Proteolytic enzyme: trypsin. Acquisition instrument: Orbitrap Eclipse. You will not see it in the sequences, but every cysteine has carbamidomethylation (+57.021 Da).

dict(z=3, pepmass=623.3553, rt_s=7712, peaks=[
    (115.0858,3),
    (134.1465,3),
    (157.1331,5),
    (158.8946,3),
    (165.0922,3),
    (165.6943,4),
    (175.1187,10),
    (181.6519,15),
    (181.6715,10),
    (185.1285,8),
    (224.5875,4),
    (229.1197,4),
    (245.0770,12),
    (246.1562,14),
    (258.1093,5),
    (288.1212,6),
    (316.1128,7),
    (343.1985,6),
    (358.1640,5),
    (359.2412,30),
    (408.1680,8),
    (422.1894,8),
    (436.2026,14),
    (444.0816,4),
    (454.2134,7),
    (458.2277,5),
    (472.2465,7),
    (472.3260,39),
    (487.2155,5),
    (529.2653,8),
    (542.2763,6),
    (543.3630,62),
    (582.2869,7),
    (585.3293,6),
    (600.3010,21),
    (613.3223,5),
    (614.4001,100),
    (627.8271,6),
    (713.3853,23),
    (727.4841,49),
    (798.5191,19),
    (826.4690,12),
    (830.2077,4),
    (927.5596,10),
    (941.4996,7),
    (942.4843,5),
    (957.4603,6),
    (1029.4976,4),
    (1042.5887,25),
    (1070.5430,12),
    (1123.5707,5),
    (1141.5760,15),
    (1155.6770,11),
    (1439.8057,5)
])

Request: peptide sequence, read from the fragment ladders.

From precursor m/z 623.3553 and charge 3+, the neutral mass comes to 1867.044 Da.

y series, C-terminal residue first, counted from water plus a proton (19.018):
y1 175.1187: +156.1009 = R
y2 246.1562: +71.0375 = A
y3 359.2412: +113.0850 = L/I
y4 472.3260: +113.0848 = L/I
y5 543.3630: +71.0370 = A
y6 614.4001: +71.0371 = A
y7 727.4841: +113.0840 = L/I
y8 798.5191: +71.0350 = A
y9 927.5596: +129.0405 = E
y10 1042.5887: +115.0291 = D
y11 1155.6770: +113.0883 = L/I
From the final y ion to the full peptide (MH+): 712.37 = residues left unassigned

b series read N-terminus first; origin at a proton (1.007):
b 343.1985: +342.1912 = possibly R + W
b 458.2277: +115.0292 = D
b 529.2653: +71.0376 = A
b 600.3010: +71.0357 = A
b 713.3853: +113.0843 = L/I
b 826.4690: +113.0837 = L/I
b 941.4996: +115.0306 = D
b 1070.5430: +129.0434 = E
b 1141.5760: +71.0330 = A

Putting the steps together: <342.1912>DAALLDEALAALLAR. This is not a full sequence. Read L as L or I.

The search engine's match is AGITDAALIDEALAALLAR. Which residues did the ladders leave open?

The gap of 342.1912 is AGIT, calculated 342.190.
Calculated mass 1867.041 Da; observed 1867.044 Da.

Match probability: 0.99
Fragment ions: 175.1187: y1, 246.1562: y2, 359.2412: y3, 472.3260: y4, 543.3630: y5, 614.4001: y6, 727.4841: y7, 798.5191: y8, 927.5596: y9, 1042.5887: y10, 1155.6770: y11, 343.1985: b4, 458.2277: b5, 529.2653: b6, 600.3010: b7, 713.3853: b8, 826.4690: b9, 941.4996: b10, 1070.5430: b11, 1141.5760: b12, 582.2869: b7-H2O, 1123.5707: b12-H2O, 157.1331: internal-AL-CO, 185.1285: internal-AL, 229.1197: internal-ID, 245.0770: internal-DE, 258.1093: internal-DAA, 288.1212: internal-TDA, 316.1128: internal-DEA, 358.1640: internal-IDE